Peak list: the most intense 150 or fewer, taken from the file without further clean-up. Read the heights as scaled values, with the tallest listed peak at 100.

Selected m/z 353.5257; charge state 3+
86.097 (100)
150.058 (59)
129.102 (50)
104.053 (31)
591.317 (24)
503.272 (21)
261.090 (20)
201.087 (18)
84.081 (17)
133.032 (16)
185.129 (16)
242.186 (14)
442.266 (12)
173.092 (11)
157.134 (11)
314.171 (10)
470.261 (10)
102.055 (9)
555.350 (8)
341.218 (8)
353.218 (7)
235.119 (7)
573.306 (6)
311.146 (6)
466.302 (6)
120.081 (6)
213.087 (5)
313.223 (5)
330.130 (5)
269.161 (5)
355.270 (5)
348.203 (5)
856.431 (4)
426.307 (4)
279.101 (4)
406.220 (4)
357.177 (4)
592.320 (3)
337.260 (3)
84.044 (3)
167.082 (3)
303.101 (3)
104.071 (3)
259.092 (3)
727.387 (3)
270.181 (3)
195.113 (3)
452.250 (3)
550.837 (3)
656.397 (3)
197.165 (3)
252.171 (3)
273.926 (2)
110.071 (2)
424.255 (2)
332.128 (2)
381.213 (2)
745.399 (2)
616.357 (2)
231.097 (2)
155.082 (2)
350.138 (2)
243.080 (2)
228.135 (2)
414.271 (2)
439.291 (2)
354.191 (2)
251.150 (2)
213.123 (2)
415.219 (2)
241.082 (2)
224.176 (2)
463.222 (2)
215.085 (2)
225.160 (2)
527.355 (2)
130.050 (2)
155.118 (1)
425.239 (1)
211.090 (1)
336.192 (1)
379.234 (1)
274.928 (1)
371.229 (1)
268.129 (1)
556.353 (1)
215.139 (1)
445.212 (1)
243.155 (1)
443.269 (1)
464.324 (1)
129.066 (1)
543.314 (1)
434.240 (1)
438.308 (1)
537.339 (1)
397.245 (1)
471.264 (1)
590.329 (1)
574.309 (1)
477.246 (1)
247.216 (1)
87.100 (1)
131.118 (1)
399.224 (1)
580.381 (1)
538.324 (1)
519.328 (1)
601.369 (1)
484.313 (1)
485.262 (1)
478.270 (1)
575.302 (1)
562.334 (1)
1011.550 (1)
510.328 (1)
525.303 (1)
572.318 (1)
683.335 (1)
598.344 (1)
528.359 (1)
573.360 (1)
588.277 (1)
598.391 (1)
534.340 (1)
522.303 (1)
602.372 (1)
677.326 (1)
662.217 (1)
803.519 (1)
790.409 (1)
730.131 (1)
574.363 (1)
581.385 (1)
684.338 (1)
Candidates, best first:
- LAEELPHIH: very high, 99%
Precursor mass error: -0.4 ppm; Cleavages seen: 7 of 8; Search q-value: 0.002; Protein match: BolA-like protein 2 (BOLA2, Q9H3K6); Residues: 60-68; Observed mass: 1057.555 Da; Order not fixed by the main ion series: L1-A2
Peaks accounted for: 269.161 y2 | 406.220 y3 | 503.272 y4 | 616.357 y5 | 745.399 y6 | 185.129 b2 | 314.171 b3 | 790.409 b7 | 452.250 b8++ | 251.150 y2-H2O | 485.262 y4-H2O | 727.387 y6-H2O | 856.431 y7-H2O | 157.134 a2 | 330.130 internal AEE | 348.203 internal LPH | 477.246 internal ELPH | 84.044 immonium E-H2O | 86.097 immonium L/I | 102.055 immonium E | 110.071 immonium H | 87.100 immonium L/I isotope

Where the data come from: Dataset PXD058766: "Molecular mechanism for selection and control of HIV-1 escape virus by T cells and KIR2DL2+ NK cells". Species listed for the study: Homo sapiens and Human immunodeficiency virus 1. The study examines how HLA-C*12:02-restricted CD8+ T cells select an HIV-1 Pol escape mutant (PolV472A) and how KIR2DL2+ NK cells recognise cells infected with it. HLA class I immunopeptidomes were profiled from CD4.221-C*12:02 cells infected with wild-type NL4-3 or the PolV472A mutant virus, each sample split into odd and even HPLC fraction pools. The sample: strain: CD4.221-C*12:02; material: B lymphoblastoid cells; treatment: HIV-1 NL4-3 PolV472A infection; genotype: virus Pol V472A mutant; time: 3 days post infection; extract: HLA class I peptides (W6/32 immunoprecipitation); fraction: odd fraction pool. Keep in mind that nobody digested this sample with a protease before measuring it. The mass spectrometer used for acquisition was Q Exactive HF.